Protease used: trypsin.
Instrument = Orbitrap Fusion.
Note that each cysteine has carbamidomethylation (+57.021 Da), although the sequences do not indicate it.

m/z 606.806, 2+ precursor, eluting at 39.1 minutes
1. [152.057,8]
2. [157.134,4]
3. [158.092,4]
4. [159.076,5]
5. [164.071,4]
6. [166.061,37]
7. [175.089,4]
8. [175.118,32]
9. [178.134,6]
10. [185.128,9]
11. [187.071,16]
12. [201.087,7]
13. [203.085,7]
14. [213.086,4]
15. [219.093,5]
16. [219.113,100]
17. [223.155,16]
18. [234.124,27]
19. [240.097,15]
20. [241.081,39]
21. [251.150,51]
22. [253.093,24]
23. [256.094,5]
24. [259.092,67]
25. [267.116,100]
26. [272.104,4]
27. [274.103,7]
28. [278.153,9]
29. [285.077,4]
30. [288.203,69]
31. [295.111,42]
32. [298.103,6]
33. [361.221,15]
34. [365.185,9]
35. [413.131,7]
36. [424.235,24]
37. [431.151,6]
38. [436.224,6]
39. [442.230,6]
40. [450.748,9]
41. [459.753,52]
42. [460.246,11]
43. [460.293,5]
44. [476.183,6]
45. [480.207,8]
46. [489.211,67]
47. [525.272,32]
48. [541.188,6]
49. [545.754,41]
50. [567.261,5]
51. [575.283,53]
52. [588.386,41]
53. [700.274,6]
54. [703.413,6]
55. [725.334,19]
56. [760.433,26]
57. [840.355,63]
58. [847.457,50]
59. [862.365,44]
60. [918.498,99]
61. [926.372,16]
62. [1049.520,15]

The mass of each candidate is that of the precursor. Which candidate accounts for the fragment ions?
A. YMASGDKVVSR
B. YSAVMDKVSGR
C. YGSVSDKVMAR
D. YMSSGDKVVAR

Result: A, YMASGDKVVSR. Per candidate, the matched b and y ions number 13 for A, 3 for B, 3 for C and 6 for D.

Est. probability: 99%
Assigned peaks: a2+ 267.116, y9+ 918.498, y9++ 459.753, y8+ 847.457, b2+ 295.111, y5+ 588.386, y1+ 175.118, y10++ 525.272, y7+ 760.433, y8++ 424.235, y10+ 1049.520, y3+ 361.221, y9-H2O++ 450.748, y6+ 703.413, y4+ 460.293, y1-NH3+ 158.092